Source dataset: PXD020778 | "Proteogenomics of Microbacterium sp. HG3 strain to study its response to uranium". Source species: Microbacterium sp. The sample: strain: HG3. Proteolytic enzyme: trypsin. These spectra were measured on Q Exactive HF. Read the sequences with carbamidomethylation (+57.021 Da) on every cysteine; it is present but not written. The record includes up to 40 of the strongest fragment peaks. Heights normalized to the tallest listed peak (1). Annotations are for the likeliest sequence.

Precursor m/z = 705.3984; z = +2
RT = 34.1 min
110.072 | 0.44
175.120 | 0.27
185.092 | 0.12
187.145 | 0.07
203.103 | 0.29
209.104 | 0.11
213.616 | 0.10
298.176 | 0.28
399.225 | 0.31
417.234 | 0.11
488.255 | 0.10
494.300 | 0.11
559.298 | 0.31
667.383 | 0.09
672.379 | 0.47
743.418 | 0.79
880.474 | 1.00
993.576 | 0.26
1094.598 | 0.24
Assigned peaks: 175.12 [y1] | 488.26 [y4] | 559.30 [y5] | 672.38 [y6] | 743.42 [y7] | 880.47 [y8] | 993.58 [y9] | 1094.60 [y10] | 203.10 [b2] | 417.23 [b4] | 667.38 [b6] | 185.09 [b2-H2O] | 298.18 [b3-H2O] | 399.23 [b4-H2O] | 209.10 [HA internal] | 110.07 [Imm-H]
Interpretation: TTLTLHAIANAQR (prob. 99%)
Modifications: none; Precursor error: +2.5 ppm; Cleavages seen: 9 of 12; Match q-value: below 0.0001; Neutral mass: 1408.782 Da; Residues the ladder does not order: N10-Q12